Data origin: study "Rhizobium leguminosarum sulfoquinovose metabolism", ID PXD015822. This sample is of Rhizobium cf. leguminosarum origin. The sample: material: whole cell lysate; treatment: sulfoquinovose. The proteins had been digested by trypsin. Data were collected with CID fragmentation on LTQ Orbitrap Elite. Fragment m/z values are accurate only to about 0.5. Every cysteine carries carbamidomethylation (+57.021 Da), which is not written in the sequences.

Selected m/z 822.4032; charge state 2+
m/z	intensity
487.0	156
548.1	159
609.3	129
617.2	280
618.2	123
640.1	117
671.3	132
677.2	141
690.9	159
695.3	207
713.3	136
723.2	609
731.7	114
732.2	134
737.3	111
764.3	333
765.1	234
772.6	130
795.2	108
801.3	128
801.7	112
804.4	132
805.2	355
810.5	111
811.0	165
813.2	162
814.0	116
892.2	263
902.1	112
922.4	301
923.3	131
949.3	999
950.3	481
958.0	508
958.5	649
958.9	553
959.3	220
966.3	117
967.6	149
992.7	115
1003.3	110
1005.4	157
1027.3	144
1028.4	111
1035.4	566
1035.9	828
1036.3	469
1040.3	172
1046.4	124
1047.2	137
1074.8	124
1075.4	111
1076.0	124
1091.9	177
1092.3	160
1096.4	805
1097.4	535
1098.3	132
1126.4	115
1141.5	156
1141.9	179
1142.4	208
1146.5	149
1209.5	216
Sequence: FASELFGQFDQNLK
ID confidence: 0.99
PTMs: none | Formula: C76H110N18O23 | Theoretical neutral mass: 1642.7991 Da | Precursor error: -4.4 ppm | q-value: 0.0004 | Residues whose order the peaks leave open: F1-A2, S3-E4, Q11-K14
Peak annotations: 949.3 is y8, 1096.4 is y9, 1097.4 is y9+i, 950.3 is y8+i, 764.3 is y6, 617.2 is y5, 892.2 is y7, 1209.5 is y10, 1142.4 is b10, 695.3 is b6, 813.2 is precursor-H2O^2, 548.1 is b5, 1027.3 is b9, 677.2 is b6-H2O, 713.3 is y12^2, 618.2 is y5+i, 1028.4 is b9+i